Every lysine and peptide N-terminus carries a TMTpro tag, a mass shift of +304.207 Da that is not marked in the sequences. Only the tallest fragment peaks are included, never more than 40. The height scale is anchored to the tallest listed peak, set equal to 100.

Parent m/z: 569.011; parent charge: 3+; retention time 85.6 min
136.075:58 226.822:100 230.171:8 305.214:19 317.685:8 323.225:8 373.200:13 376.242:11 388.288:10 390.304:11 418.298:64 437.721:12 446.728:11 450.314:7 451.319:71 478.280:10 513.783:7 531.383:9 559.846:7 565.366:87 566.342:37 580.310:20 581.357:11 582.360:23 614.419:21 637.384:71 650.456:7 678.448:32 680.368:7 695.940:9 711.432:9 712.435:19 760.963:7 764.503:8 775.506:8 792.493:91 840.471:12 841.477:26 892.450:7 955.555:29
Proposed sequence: IFINYIADK
P(correct): 0.99
Mods: only the fixed ones; Elemental formula: C69[13C]14H131N13[15N]4O20; Monoisotopic mass: 1704.0107 Da; Matched intensity: 59%; Protein: NADPH-dependent 7-cyano-7-deazaguanine reductase (queF, Q6MRJ2); Position in protein: 69-77; Species: Bdellovibrio bacteriovorus; Precursor neutral mass: 1704.011 Da; Residues whose order the peaks leave open: none
Fragment annotation: y1 = 451.319; y2 = 566.342; y3 = 637.384; b1 = 418.298; b2 = 565.366; b3 = 678.448; b4 = 792.493; b5 = 955.555; a1 = 390.304; a3 = 650.456; a4 = 764.503; Imm-Y = 136.075; whole tag = 305.214

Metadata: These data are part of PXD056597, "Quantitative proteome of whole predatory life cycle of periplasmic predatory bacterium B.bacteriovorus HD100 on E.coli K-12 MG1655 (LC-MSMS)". The biological source of the sample is Bdellovibrio bacteriovorus HD100. Recorded for this sample: strain: HD100 and K-12 MG1655; material: cell pellet; genotype: wild type; medium: Ca/HEPES buffer. Cleavage enzyme: trypsin. Instrument for these spectra: Orbitrap Fusion Lumos.